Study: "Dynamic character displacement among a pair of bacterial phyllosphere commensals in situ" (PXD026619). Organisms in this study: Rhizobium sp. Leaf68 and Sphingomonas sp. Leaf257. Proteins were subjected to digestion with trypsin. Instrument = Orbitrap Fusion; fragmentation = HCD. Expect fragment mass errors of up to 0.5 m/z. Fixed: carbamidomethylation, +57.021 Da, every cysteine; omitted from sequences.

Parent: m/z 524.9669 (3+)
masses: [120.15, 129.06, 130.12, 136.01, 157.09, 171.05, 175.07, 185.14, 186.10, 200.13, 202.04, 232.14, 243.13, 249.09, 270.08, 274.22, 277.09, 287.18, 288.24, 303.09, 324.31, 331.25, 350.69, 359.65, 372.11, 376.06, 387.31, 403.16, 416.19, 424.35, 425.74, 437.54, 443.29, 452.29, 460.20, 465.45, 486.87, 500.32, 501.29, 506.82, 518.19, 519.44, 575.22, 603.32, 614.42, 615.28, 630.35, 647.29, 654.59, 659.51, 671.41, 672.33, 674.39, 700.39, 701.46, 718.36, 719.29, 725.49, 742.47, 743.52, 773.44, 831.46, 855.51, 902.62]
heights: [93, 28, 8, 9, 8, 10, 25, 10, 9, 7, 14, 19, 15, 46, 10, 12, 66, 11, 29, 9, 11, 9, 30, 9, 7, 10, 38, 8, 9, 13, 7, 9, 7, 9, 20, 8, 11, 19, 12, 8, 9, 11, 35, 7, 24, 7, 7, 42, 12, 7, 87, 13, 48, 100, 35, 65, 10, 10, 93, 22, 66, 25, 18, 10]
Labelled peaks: immonium F (120.15); y1-H2O (157.09); y1 (175.07); y2 (274.22); b6++ (324.31); b7-H2O++ (350.69); b7++ (359.65); y3 (387.31); b8++ (416.19); y4 (500.32); b5 (518.19); y5 (614.42); y5 13C (615.28); b6-NH3 (630.35); b6 (647.29); y6 (671.41); y6 13C (672.33); b7 (718.36); b7 13C (719.29); y7 (742.47); y7 13C (743.52); b8 (831.46); y8 (855.51); b9 (902.62)
Peptide candidates:
  KFGGQEAIAGNILVR | very strong, 99%
Modifications: none; Theoretical neutral mass: 1571.8784 Da; Mass error: +0.3 ppm; Bonds covered: 10 of 14; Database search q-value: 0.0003; Measured neutral mass: 1571.879 Da; Stretches of unproven order: K1-Q5